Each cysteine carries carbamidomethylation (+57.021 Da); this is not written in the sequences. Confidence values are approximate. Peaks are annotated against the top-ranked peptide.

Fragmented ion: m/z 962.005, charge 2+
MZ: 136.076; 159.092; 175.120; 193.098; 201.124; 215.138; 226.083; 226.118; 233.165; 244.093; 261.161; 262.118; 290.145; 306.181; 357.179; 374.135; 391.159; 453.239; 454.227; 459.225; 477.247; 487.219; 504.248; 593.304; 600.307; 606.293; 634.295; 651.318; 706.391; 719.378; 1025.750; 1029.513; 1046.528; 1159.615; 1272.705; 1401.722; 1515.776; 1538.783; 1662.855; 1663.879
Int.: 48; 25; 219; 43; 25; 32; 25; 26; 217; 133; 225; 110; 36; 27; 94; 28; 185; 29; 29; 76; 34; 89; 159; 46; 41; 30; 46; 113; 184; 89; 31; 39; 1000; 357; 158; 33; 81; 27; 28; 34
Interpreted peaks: y1+ +R (175.120) | y2+ +D (290.145) | y5+ +GFV (593.304) | y6+ +L (706.391) | y9+ +PQD (1046.528) | y10+ +L (1159.615) | y11+ +I (1272.705) | y12+ +E (1401.722) | y13+ +N (1515.776) | y14+ +F (1662.855) | b2+ +FI (261.161) | b5+ +FNE (651.318) | y9-NH3+ (1029.513) | b5-NH3+ (634.295) | a2+ (233.165) | int. NE-H2O (226.083) | int. PQ (226.118) | int. NE (244.093) | int. FN (262.118) | int. NEI (357.179) | int. IFNE (504.248)
Proposed peptides:
1. FIFNEILPQDLGFVDR 0.99
Chemical formula: C91H135N21O25
Matched intensity: 78%
Bond coverage: 10 of 15
Measured neutral mass: 1921.995 Da
Order not shown by the fragments: F1-I2, P8-D10, G12-V14

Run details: Protease for the digest: trypsin. MS instrument: Q Exactive.